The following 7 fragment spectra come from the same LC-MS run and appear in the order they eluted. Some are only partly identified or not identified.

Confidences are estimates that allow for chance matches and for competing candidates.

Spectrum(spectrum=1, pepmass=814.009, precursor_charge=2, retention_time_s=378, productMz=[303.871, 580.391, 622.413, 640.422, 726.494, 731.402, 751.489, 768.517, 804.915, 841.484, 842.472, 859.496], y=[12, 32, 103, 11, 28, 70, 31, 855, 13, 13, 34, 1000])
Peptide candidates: no peptide assigned

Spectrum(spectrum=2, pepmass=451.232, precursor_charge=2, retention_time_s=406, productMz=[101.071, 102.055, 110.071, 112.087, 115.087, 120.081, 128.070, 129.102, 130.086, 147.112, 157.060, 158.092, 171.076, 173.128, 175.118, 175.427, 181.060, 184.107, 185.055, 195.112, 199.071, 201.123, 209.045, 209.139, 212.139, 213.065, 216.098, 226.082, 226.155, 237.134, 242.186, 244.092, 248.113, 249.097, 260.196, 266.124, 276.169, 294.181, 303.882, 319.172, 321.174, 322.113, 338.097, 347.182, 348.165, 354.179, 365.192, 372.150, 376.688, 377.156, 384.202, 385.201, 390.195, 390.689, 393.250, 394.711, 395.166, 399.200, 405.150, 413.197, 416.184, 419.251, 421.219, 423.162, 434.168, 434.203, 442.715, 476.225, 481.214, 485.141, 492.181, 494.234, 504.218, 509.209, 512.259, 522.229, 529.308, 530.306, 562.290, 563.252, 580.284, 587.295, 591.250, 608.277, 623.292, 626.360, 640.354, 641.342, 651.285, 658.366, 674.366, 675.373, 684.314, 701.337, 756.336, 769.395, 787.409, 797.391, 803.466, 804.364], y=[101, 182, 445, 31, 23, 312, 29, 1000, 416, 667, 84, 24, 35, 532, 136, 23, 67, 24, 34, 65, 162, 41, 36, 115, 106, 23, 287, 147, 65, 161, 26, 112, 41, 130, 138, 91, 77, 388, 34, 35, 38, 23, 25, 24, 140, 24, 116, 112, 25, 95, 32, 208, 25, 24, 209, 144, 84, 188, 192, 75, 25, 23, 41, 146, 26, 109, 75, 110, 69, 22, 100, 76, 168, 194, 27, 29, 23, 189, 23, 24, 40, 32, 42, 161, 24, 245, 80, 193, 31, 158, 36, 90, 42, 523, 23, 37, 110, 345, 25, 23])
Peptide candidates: unknown

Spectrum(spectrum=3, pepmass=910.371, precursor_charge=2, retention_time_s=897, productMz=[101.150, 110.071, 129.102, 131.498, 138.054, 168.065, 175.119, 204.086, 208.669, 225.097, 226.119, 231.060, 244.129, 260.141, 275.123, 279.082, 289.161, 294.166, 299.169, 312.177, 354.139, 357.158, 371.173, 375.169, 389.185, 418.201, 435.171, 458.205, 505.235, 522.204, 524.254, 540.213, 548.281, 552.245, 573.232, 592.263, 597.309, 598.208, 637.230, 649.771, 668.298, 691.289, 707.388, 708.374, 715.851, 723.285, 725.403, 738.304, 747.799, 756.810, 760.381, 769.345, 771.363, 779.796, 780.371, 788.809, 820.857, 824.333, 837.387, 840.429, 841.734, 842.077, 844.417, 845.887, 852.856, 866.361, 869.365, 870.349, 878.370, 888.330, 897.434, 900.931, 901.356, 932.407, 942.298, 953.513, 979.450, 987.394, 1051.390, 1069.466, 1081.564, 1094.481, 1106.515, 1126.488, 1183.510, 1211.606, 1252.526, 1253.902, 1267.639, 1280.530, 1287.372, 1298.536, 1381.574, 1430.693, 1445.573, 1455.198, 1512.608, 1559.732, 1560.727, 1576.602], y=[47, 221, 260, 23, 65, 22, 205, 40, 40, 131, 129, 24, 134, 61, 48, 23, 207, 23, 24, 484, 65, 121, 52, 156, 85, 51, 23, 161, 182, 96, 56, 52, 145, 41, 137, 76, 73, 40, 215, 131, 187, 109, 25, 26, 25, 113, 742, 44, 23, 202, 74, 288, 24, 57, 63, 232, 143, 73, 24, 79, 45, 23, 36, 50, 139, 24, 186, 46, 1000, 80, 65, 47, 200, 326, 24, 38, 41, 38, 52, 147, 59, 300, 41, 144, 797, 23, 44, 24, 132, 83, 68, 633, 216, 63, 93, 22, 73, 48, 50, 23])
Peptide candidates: no reliable match
Seems to contain ions of: MKEYGEQIDPSTHRK (2+, m/z 909.94): b2 260.14, b3 389.19, b4 552.25, y6 725.40, y7 840.43, y8 953.51, b8 979.45, b9 1094.48, y11 1267.64, y12 1430.69

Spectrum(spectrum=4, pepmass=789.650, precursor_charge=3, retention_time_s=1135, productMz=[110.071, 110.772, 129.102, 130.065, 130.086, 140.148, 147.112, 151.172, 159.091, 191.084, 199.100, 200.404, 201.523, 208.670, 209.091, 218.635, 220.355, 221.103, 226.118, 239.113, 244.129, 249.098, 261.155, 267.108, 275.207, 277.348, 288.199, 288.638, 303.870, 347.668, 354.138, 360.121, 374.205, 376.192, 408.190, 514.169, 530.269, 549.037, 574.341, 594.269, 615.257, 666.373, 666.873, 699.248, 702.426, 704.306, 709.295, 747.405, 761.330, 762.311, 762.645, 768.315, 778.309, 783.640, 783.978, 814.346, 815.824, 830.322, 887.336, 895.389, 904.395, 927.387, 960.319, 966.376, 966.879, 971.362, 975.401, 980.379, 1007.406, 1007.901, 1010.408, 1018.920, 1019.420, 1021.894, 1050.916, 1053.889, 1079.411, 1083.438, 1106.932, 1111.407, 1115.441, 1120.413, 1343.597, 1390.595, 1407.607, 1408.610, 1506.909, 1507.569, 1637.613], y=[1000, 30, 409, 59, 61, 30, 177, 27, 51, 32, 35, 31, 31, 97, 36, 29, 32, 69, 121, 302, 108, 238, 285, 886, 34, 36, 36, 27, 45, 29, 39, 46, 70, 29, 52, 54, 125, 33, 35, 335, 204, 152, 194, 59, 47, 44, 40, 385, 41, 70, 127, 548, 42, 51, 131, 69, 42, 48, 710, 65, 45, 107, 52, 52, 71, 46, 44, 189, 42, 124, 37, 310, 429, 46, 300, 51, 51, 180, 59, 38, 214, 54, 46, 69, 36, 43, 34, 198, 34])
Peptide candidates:
  HESC[Carbamidomethyl]GQC[Carbamidomethyl]TPC[Carbamidomethyl]REGVDWM[Oxidation]NK	0.99
Marked peaks:
mz,ion
110.07,imm. H
129.10,y1-H2O
130.09,y1-NH3
147.11,y1
159.09,imm. W
239.11,a2
244.13,y2-NH3
249.10,b2-H2O
261.16,y2
267.11,b2
354.14,b3
408.19,y3
514.17,b4
530.27,y4-CH4SO
594.27,y4
699.25,b6
704.31,y11++
709.30,y5
768.32,p-CH4SO+++
783.64,p-H2O+++
783.98,p-NH3+++
887.34,b15++
895.39,y15-CH4SO++
927.39,y15++
960.32,b8
971.36,b16-H2O++
975.40,y16-CH4SO++
980.38,b16++
1007.41,y16++
1018.92,y17-CH4SO++
1019.42,y17-CH4SO++ iso1
1050.92,y17++
1053.89,b17++
1083.44,y18-CH4SO++
1106.93,y18-NH3++
1115.44,y18++
1390.60,y11-NH3
1407.61,y11
1408.61,y11 iso1

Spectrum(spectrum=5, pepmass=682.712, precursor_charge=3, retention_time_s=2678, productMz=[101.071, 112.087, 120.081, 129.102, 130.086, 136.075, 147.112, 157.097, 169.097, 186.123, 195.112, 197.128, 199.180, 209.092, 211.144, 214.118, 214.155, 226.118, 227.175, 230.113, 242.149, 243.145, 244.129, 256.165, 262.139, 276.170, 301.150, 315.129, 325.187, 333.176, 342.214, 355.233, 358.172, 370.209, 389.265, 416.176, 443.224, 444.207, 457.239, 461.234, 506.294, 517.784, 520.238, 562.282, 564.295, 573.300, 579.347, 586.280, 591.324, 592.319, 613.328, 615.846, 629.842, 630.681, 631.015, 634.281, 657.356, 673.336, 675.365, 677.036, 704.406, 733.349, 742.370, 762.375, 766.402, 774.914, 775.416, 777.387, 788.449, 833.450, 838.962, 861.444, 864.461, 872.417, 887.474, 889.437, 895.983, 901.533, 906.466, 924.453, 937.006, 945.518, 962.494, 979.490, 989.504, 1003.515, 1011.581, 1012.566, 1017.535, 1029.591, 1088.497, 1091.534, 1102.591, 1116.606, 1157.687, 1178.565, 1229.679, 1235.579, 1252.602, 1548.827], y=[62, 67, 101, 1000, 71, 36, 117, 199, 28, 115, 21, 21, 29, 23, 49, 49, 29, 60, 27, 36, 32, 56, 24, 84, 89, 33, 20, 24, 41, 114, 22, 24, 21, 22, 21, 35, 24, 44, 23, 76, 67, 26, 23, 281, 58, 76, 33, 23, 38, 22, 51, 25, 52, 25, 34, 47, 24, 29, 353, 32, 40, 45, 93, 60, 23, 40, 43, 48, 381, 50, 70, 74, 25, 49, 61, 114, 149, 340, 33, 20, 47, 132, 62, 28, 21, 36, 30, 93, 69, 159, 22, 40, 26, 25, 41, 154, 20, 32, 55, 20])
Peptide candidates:
  GVVNKDEFKQLLLTQADK	0.99
Marked peaks:
mz,ion
101.07,imm. Q
120.08,imm. F
129.10,a2
130.09,y1-NH3
147.11,y1
157.10,b2
186.12,internal-VN-CO
199.18,internal-LL-CO
214.12,internal-VN
214.16,internal-QL-CO
227.18,internal-LL
230.11,internal-TQ
242.15,internal-QL
243.15,internal-NK
244.13,y2-H2O
256.17,b3
262.14,y2
276.17,internal-FK
301.15,internal-TQA
315.13,internal-QAD
333.18,y3
342.21,a4
355.23,internal-QLL
358.17,internal-NKD
370.21,b4
416.18,internal-TQAD
443.22,y4-H2O
444.21,y4-NH3
457.24,internal-VNKD
461.23,y4
506.29,y9-H2O++
520.24,internal-KDEF
562.28,y5
564.30,b10-H2O++
573.30,b10++
579.35,y10++
613.33,b6
629.84,b11++
630.68,y16+++
631.02,y16+++ iso1
657.36,y6-H2O
675.37,y6
677.04,p-NH3+++
742.37,b7
766.40,y13-NH3++
774.91,y13++
775.42,y13++ iso1
788.45,y7
838.96,y14++
861.44,a8
872.42,b8-NH3
887.47,y15-NH3++
889.44,b8
895.98,y15++
901.53,y8
937.01,y16-NH3++
945.52,y16++
1011.58,y9-H2O
1012.57,y9-NH3
1017.54,b9
1029.59,y9
1157.69,y10
1548.83,y13

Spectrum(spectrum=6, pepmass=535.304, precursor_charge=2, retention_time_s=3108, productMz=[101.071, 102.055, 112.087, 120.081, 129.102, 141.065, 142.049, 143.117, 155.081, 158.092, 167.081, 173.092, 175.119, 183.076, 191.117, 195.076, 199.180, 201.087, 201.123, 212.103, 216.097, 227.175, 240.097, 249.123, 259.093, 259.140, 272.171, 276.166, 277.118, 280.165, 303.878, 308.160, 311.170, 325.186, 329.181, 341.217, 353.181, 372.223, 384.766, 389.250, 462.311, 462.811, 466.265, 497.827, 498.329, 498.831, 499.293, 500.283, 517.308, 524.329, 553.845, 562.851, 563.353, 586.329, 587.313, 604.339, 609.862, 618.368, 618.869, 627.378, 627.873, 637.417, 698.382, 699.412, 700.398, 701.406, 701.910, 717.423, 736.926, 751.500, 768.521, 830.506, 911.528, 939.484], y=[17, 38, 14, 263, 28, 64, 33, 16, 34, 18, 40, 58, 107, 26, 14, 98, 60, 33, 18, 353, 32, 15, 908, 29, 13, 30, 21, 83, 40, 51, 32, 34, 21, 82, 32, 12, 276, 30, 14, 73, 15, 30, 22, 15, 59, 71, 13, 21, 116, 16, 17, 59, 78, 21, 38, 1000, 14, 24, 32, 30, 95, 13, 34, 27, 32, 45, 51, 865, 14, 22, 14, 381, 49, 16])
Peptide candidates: no confident match

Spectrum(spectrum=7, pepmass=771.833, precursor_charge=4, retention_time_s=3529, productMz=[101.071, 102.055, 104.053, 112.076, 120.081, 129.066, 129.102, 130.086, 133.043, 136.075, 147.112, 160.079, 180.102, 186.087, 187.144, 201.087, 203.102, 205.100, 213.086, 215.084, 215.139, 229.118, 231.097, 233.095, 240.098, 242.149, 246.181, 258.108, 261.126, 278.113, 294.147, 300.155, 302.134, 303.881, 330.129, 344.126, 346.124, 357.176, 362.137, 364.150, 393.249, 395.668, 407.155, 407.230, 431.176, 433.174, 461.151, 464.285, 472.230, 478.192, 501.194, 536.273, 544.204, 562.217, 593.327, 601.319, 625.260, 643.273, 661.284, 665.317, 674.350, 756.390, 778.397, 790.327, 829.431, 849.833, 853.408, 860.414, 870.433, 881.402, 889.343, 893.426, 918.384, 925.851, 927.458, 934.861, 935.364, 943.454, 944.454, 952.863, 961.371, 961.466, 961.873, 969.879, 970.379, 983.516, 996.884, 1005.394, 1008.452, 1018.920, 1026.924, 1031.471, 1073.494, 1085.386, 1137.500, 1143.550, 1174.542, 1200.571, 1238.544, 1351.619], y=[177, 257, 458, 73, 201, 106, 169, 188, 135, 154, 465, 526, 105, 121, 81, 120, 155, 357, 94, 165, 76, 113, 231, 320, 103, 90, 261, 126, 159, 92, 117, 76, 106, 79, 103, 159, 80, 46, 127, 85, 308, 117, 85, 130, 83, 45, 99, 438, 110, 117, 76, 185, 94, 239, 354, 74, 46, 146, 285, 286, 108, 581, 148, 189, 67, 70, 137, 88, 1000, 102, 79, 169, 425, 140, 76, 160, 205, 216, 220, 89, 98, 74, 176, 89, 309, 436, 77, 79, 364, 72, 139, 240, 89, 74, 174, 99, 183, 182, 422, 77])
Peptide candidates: no peptide assigned

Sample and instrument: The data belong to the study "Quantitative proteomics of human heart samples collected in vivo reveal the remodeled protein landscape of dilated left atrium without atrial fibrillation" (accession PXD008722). Origin (species): Homo sapiens. The sample: material: right atrium biopsy; clinical group: mitral valve regurgitation; fraction: 12. Digest: trypsin. Acquisition: HCD on Q Exactive.